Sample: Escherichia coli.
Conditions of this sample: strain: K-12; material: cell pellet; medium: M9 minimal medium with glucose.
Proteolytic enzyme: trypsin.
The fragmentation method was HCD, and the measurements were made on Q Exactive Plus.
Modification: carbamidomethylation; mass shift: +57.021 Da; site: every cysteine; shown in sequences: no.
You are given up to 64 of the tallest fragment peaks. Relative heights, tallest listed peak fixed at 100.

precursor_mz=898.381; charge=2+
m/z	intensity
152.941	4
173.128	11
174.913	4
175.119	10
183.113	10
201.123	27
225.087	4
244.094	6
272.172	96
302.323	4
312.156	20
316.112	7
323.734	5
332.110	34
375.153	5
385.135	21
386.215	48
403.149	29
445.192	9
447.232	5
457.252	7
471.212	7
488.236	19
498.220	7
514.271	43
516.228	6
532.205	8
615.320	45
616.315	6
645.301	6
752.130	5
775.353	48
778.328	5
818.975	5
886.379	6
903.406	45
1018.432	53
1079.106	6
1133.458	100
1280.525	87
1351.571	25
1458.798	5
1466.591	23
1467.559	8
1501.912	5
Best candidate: LSEDAFDDQCTGANPR
Conf.: firm, 99%
Modifications: only the fixed ones
Share of listed intensity explained: 85%
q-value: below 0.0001
From protein: Bifunctional aldehyde-alcohol dehydrogenase AdhE (adhE, P0A9Q8)
Organism: Escherichia coli
Precursor neutral mass: 1794.747 Da
Residues whose order the peaks leave open: L1-S2
Interpreted peaks: {"a2": 173.128, "y1": 175.119, "b2-H2O": 183.113, "b2": 201.123, "int. DQ": 244.094, "y2": 272.172, "b3-H2O": 312.156, "int. EDA": 316.112, "int. SED": 332.110, "y3": 386.215, "b4": 445.192, "y4": 457.252, "a5": 488.236, "b5-H2O": 498.220, "y5": 514.271, "b5": 516.228, "y6": 615.320, "y7": 775.353, "b7": 778.328, "y8-NH3": 886.379, "y8": 903.406, "y9": 1018.432, "y10": 1133.458, "y11": 1280.525, "y12": 1351.571, "y13": 1466.591}